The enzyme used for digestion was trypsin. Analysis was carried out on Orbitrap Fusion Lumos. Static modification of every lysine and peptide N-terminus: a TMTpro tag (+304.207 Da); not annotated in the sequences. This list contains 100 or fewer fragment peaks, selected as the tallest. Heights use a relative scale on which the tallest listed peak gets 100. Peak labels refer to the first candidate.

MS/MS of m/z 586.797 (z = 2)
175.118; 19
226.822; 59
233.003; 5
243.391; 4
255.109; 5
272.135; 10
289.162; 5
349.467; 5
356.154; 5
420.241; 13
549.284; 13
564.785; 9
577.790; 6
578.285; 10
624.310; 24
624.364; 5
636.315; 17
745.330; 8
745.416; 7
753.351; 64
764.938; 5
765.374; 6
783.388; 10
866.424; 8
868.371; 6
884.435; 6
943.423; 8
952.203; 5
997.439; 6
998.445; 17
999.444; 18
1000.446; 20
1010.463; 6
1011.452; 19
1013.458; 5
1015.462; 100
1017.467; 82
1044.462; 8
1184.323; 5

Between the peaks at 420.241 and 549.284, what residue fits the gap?
Gap 129.043: glutamate (E), residue mass 129.043.

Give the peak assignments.
175.118 y1 | 272.135 y2-NH3 | 289.162 y2 | 420.241 b1 | 549.284 b2 | 577.790 p-H2O 2+ | 578.285 p-NH3 2+ | 624.310 y5 | 636.315 b3 | 753.351 y6 | 765.374 b4-H2O | 783.388 b4 | 866.424 b5-H2O | 884.435 b5

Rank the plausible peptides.
DESFTNR
Est. probability: 0.99
Also possible: none

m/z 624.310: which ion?
The m/z 624.310 peak is y5, meaning the last 5 residues (SFTNR), charge 1+.

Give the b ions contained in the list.
b1, b2, b3, b4 and b5.